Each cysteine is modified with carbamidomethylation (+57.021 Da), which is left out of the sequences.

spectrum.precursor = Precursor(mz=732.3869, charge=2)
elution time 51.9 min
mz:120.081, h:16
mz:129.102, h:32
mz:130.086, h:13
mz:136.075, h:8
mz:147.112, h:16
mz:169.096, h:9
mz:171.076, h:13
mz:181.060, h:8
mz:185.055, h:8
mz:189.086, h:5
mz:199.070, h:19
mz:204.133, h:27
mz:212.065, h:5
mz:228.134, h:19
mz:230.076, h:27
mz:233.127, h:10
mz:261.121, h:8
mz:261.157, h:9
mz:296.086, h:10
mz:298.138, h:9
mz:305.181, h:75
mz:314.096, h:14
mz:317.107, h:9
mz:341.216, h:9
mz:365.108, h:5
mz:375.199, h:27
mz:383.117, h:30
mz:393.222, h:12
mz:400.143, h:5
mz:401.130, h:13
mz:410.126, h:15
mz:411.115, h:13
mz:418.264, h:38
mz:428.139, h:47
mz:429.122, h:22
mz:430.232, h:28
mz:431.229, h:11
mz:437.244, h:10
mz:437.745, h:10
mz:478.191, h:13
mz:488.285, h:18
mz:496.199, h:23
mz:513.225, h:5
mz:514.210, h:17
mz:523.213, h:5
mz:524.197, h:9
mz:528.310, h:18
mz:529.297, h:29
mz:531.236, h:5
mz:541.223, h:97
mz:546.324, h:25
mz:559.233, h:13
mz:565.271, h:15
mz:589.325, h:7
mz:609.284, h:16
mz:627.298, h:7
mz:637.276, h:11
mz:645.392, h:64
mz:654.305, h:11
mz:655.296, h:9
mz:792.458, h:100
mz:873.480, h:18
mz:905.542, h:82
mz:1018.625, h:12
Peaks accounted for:
  120.081 immonium F
  129.102 y1-H2O+
  130.086 y1-NH3+
  147.112 y1+
  189.086 a2+
  199.070 b2-H2O+
  204.133 y2+
  228.134 int(NL)
  230.076 int(DN)
  261.157 int(LF)
  305.181 y3+
  314.096 b3-H2O+
  317.107 int(SDN)
  341.216 int(NLL)
  375.199 int(FVQ)
  418.264 y4+
  428.139 b4-H2O+
  429.122 b4-NH3+
  488.285 int(NLLF)
  528.310 y5-H2O+
  529.297 y5-NH3+
  531.236 a5+
  541.223 b5-H2O+
  546.324 y5+
  559.233 b5+
  645.392 y6+
  654.305 b6-H2O+
  655.296 b6-NH3+
  792.458 y7+
  905.542 y8+
  1018.625 y9+
Sequence: ESDNLLFVQITGK - confident, 99%
PTMs: none | Calculated mass: 1462.7668 Da | Precursor mass error: -5.1 ppm | Source protein: Anamorsin (CIAPIN1, Q6FI81) | Organism: Homo sapiens | Measured neutral mass: 1462.759 Da | Order not shown by the fragments: E1-N4

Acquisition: The sample was prepared from Homo sapiens. Fragmentation type: HCD.